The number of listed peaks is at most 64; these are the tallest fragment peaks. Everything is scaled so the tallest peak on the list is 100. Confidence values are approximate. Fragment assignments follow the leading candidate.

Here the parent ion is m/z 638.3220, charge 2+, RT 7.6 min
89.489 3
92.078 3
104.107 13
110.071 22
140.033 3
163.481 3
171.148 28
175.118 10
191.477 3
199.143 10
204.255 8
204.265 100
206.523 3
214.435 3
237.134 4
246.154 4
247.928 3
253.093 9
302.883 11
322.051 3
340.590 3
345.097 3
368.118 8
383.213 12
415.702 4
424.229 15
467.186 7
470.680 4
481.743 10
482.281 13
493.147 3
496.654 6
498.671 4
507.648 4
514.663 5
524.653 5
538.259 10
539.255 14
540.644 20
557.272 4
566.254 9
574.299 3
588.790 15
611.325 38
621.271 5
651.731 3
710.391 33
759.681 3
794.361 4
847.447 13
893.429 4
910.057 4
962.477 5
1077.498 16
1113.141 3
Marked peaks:
y5 611.325
y6 710.391
a2 171.148
immonium H 110.071
y9 1077.498
y7^2 424.229
y10^2 588.790
y9^2 539.255
y4 482.281
y7 847.447
y3 383.213
a5 538.259
y1 175.118
b2 199.143
y8^2 481.743
int. DH 253.093
b5 566.254
int. DDH 368.118
int. VDDH 467.186
y8 962.477
b8 893.429
int. HV 237.134
b7 794.361
y2 246.154
Peptide: VVDDHVEVHAR
Probability: 0.99
Modifications: none; Theoretical neutral mass: 1274.6367 Da; Cleavages seen: 10 of 10; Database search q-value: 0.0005; Protein match: Heat shock protein beta-6 (Hspb6, Q5EBG6); Position in protein: 92-102; Species: Mus musculus; Measured neutral mass: 1274.629 Da

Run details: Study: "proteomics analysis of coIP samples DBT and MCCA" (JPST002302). Species of origin: Mus musculus. Sample details: treatment: anti-DBT antibody pull-down. The enzyme used for digestion was trypsin. Recorded with HCD fragmentation (instrument: Q Exactive).